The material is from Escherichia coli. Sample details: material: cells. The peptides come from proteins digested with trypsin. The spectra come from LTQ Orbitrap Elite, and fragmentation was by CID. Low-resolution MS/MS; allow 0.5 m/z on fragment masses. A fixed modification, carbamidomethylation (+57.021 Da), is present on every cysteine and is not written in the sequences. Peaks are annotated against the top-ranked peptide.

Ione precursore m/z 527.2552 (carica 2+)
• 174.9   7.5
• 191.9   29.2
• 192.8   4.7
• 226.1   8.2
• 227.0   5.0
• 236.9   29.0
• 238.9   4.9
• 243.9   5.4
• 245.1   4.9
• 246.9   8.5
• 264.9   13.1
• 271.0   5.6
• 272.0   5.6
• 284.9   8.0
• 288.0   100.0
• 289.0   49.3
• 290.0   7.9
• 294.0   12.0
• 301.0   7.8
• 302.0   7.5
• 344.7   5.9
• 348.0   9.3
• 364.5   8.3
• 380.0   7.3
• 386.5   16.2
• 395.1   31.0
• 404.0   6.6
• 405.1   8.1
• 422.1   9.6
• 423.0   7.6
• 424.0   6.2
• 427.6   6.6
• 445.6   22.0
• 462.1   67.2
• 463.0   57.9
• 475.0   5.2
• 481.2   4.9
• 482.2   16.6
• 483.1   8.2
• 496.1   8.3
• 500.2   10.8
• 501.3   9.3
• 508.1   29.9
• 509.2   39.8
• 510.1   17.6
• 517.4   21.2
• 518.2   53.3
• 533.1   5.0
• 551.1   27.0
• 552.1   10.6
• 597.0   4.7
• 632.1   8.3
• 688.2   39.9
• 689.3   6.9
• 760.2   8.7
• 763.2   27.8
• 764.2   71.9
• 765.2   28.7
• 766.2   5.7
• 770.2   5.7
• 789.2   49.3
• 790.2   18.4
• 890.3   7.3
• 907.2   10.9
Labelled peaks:
| m/z | ion |
|---|---|
| 518.2 | p-H2O(2+) |
| 789.2 | y6 |
| 688.2 | y5 |
| 395.1 | y6(2+) |
| 236.9 | a2 |
| 551.1 | y4 |
| 790.2 | y6+i |
| 264.9 | b2 |
| 294.0 | y2 |
| 907.2 | b7 |
| 552.1 | y4+i |
| 422.1 | y3 |
| 348.0 | b3-H2O |
| 760.2 | b6 |
| 246.9 | b2-H2O |
| 632.1 | b5 |
| 405.1 | y3-NH3 |
| 689.3 | y5+i |
| 404.0 | y3-H2O |
| 344.7 | y5(2+) |
| 533.1 | y4-H2O |
Candidate: YTTHEQFK [0.99]
Modifications: none
Chemical formula: C48H68N12O15
Calculated monoisotopic mass: 1052.4927 Da
Precursor mass error: +3.0 ppm
Matched intensity: 32%
Observed mass: 1052.496 Da